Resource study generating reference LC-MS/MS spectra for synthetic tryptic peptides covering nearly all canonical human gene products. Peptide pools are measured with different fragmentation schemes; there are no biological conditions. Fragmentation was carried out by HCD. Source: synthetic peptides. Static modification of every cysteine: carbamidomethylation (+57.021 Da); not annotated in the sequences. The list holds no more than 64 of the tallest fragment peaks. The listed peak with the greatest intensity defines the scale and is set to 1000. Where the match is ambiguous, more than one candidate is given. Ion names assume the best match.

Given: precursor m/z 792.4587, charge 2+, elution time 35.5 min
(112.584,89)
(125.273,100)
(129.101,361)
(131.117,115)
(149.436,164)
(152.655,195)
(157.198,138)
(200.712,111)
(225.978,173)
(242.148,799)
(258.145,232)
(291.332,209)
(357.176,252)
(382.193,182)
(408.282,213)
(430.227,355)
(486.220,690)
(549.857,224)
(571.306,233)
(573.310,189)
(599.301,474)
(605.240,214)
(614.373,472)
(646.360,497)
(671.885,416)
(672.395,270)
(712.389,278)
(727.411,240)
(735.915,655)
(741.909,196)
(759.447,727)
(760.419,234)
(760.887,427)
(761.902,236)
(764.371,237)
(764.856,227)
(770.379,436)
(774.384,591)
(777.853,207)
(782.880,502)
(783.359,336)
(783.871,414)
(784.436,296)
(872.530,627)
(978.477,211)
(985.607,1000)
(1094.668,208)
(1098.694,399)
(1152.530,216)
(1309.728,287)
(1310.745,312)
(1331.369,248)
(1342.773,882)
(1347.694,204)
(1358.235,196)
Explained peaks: 646.360 [y5]; 759.447 [y6 +L]; 872.530 [y7 +L]; 985.607 [y8 +I]; 1098.694 [y9 +I]; 549.857 [y9^2+]; 614.373 [y10^2+ +E]; 1342.773 [y11 +D]; 671.885 [y11^2+]; 735.915 [y12^2+ +Q]; 242.148 [b2 +IQ]; 357.176 [b3 +D]; 486.220 [b4 +E]; 599.301 [b5 +I]; 712.389 [b6 +I]; 1094.668 [b9 +LLR]; 1309.728 [b11 +SQ]; 129.101 [y1-H2O]; 258.145 [y2-NH3]; 727.411 [y12-NH3^2+]; 571.306 [a5]
Candidate: IQDEIILLRSQQK
Confidence: 99%
Mods: none
Formula: C69H122N20O22
Share of listed intensity explained: 54%
Residues whose order the peaks leave open: S10-Q11, Q12-K13